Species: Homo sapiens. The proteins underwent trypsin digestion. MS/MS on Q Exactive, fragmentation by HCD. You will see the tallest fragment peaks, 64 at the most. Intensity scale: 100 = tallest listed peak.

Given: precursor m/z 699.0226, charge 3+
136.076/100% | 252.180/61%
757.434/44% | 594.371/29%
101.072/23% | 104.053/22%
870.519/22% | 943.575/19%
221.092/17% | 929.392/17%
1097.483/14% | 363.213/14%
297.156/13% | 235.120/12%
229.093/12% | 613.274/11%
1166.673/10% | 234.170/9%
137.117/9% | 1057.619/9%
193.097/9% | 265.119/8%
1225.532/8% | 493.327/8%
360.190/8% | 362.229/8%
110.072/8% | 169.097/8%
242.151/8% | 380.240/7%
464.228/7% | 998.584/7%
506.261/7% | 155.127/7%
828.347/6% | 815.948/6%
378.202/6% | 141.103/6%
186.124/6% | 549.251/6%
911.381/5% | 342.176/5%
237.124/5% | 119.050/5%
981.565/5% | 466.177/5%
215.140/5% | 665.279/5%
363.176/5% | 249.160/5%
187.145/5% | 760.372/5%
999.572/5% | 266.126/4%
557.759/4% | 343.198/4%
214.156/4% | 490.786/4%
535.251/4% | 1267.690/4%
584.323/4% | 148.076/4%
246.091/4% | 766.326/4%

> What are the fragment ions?
155.13 = y1 +K[+8.0142]; 252.18 = y2 +P; 380.24 = y3 +Q; 493.33 = y4 +L; 594.37 = y5 +T; 757.43 = y6 +Y; 870.52 = y7 +L; 998.58 = y8 +Q; 1166.67 = y10 +PA; 221.09 = b2 +YG; 466.18 = b4 +MN; 828.35 = b7 +PHQ; 929.39 = b8 +T; 1097.48 = b10 +PA; 549.25 = b10 2+; 1225.53 = b11 +Q; 613.27 = b11 2+; 137.12 = y1-H2O; 234.17 = y2-H2O; 362.23 = y3-H2O; 363.21 = y3-NH3; 490.79 = y8-H2O 2+; 911.38 = b8-H2O; 193.10 = a2; 141.10 = internal-PA-CO; 169.10 = internal-PA; 187.15 = internal-TL-CO; 214.16 = internal-QL-CO; 215.14 = internal-TL; 235.12 = internal-PH; 237.12 = internal-YT-CO; 242.15 = internal-QL; 246.09 = internal-MN; 265.12 = internal-YT; 266.13 = internal-HQ; 297.16 = internal-PAQ; 343.20 = internal-TLQ; 360.19 = internal-LYT-H2O; 363.18 = internal-PHQ; 378.20 = internal-LYT; 464.23 = internal-PHQT; 506.26 = internal-QLYT; 101.07 = imm. Q; 104.05 = imm. M; 110.07 = imm. H; 136.08 = imm. Y

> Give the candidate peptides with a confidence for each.
YGMNPHQTPAQLYTLQPK[+8.0142]
Assignment confidence: 99%
Runners-up: none in contention